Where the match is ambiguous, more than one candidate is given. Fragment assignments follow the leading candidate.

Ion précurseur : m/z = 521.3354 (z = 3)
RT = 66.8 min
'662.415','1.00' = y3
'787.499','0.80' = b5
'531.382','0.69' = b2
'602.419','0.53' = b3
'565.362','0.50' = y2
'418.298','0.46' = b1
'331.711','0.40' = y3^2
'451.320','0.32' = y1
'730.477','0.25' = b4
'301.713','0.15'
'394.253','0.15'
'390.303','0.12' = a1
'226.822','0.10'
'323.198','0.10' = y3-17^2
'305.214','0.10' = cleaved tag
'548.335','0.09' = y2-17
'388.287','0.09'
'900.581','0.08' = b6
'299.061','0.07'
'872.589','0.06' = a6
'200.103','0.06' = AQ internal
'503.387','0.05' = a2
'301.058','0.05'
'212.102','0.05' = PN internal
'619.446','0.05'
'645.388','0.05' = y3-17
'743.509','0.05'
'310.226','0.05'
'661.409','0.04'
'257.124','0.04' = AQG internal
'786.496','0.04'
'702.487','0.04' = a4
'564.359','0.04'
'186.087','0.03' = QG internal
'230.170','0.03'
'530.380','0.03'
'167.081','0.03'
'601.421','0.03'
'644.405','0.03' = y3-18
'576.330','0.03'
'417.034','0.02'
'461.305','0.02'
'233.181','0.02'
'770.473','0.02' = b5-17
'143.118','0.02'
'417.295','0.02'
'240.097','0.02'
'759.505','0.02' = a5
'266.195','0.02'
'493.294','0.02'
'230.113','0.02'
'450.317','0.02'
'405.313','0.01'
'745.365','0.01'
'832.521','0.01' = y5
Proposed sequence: [TMTpro]-LIAQGLPNK[TMTpro] [very strong]
Molecular formula: C59[13C]14H126N14[15N]4O18
Monoisotopic mass: 1560.9849 Da
Precursor mass error: -0.3 ppm
Share of listed intensity explained: 83%
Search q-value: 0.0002
Precursor neutral mass: 1560.984 Da

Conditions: The protein sample was treated with trypsin for digestion. The instrument in this experiment was Orbitrap Fusion Lumos.